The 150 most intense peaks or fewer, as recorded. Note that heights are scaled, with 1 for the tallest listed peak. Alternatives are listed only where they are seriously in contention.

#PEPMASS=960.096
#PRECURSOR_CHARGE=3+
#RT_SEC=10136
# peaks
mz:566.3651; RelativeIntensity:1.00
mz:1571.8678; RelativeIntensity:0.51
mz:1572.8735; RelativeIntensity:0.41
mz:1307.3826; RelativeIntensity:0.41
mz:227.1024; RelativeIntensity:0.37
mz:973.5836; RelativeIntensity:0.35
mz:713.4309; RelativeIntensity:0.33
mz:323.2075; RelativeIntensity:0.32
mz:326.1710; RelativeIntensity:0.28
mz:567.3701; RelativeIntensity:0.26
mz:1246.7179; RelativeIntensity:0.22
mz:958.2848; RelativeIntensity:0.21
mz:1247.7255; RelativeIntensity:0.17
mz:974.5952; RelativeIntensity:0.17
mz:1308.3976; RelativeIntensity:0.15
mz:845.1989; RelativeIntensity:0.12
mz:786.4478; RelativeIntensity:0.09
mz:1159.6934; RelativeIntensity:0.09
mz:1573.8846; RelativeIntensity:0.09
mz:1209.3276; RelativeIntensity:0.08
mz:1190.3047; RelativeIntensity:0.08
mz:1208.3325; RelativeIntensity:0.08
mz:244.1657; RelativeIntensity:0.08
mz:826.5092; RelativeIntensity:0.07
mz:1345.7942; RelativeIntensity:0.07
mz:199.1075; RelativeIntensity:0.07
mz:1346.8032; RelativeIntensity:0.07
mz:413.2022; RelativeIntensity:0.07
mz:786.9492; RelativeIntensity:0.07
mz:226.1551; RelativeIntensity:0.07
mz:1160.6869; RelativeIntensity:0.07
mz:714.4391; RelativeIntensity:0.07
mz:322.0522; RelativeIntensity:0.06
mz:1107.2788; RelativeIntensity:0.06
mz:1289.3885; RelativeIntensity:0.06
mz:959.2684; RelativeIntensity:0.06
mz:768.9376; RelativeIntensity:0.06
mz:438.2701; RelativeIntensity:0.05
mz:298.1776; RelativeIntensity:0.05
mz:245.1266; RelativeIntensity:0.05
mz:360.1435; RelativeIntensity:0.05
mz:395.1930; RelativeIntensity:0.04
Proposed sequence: DC[Methylthio]GC[Methylthio]KPC[Methylthio]IC[Methylthio]TVPEVSSVFIFPPKPK, probability 0.99
Formula: C125H200N28O33S8
Calculated monoisotopic mass: 2877.2598 Da
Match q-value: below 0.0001
Neutral mass: 2877.266 Da
Marked peaks:
| m/z | ion |
|---|---|
| 244.1657 | y2 |
| 566.3651 | y5 |
| 713.4309 | y6 |
| 826.5092 | y7 |
| 973.5836 | y8 |
| 1159.6934 | y10 |
| 1246.7179 | y11 |
| 1345.7942 | y12 |
| 1571.8678 | y14 |
| 786.4478 | y14++ |
| 322.0522 | b3 |
| 845.1989 | b7 |
| 958.2848 | b8 |
| 1107.2788 | b9 |
| 1208.3325 | b10 |
| 1307.3826 | b11 |
| 226.1551 | y2-H2O |
| 1190.3047 | b10-H2O |
| 1289.3885 | b11-H2O |
| 199.1075 | internal-PE-CO |
| 227.1024 | internal-PE |
| 245.1266 | internal-FP |
| 298.1776 | internal-TVP |
| 323.2075 | internal-PPK |
| 326.1710 | internal-VPE |
| 360.1435 | internal-PC[Methylthio]I |
| 413.2022 | internal-PEVS |
| 567.3701 | y5 iso1 |
| 714.4391 | y6 iso1 |
| 786.9492 | y14++ iso1 |
| 974.5952 | y8 iso1 |
| 1160.6869 | y10 iso1 |
| 1209.3276 | b10 iso1 |
| 1247.7255 | y11 iso1 |
| 1346.8032 | y12 iso1 |
| 1572.8735 | y14 iso1 |
| 1573.8846 | y14 iso2 |

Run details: The biological material was derived from Homo sapiens. The study identifies PHF3 as a reader of the phosphorylated RNA polymerase II C-terminal domain and a regulator of transcription and mRNA stability. This dataset maps the PHF3 interactome: FLAG-tagged PHF3 was transiently expressed in HEK293T cells and immunoprecipitated with anti-FLAG beads, with empty-vector immunoprecipitations as controls, across several independent experiments. Experimental condition: strain: HEK293T; material: cells (anti-FLAG immunoprecipitate); time: 48 h after transfection; extract: glycine eluate, trypsin digest. Protein cleavage by trypsin. The measurements used Q Exactive as the mass spectrometer and HCD for fragmentation.